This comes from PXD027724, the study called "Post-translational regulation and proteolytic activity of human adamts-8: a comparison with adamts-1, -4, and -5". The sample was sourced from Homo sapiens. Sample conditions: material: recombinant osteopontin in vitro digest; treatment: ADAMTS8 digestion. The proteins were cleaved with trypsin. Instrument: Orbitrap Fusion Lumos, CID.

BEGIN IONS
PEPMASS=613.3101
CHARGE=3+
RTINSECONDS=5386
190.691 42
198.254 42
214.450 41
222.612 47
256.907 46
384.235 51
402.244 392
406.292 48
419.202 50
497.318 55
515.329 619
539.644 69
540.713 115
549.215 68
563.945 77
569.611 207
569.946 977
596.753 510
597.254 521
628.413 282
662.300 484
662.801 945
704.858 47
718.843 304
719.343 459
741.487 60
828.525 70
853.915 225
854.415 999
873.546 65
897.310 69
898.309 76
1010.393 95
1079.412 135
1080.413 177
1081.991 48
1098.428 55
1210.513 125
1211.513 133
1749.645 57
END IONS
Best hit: MPC[Carbamidomethyl]TEDYLSLILNRL
Estimated confidence: 99%
Next best: none
Theoretical neutral mass: 1836.9114 Da | Intensity explained: 28% | Cleavages seen: 6 of 14 | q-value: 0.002 | Peptide ends: one end was not made by the enzyme | Order not shown by the fragments: M1-Y7, S9-L10, N13-R14
Fragment assignments: y4 at 515.329, y3 at 402.244, y5 at 628.413, b14^2+ at 853.915, b9-H2O isotope at 1080.413, b9-H2O at 1079.412, b10 isotope at 1211.513, b10 at 1210.513, b8 at 1010.393, b7 isotope at 898.309, y7 at 828.525, b7 at 897.310, y4-H2O at 497.318, y3-H2O at 384.235